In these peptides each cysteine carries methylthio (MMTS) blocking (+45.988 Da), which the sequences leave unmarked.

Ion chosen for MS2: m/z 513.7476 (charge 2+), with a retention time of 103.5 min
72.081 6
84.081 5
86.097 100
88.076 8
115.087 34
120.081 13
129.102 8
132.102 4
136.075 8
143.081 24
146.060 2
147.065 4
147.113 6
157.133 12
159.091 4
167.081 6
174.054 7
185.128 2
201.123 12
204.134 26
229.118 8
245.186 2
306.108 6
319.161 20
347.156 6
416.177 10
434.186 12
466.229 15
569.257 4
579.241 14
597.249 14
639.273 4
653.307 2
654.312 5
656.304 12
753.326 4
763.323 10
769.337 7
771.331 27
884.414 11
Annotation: y1 at 147.113, y2 at 204.134, y3 at 319.161, y4 at 466.229, y5 at 656.304, y6 at 771.331, y7 at 884.414, b2 at 143.081, y1-H2O at 129.102, y5-NH3 at 639.273, y6-H2O at 753.326, a2 at 115.087, internal AI-CO at 157.133, internal AI at 185.128, internal ID-CO at 201.123, internal ID at 229.118, internal DW(+3.99) at 306.108, immonium K-NH3 at 84.081, immonium L/I at 86.097, immonium F at 120.081, immonium W at 159.091
Potential peptides:
#1 AAIDW(+3.99)FDGK: 0.90
Molecular formula: C47H67N11O15; Intensity explained: 73%; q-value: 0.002; Precursor neutral mass: 1025.481 Da; Residues the ladder does not order: none

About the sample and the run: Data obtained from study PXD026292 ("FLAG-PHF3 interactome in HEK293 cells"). Taxon: Homo sapiens. Conditions of this sample: strain: HEK293T; material: cells (anti-FLAG immunoprecipitate); treatment: empty vector control; time: 48 h after transfection; extract: glycine eluate, trypsin digest. The sample was digested using trypsin. Data were collected with HCD fragmentation on Q Exactive.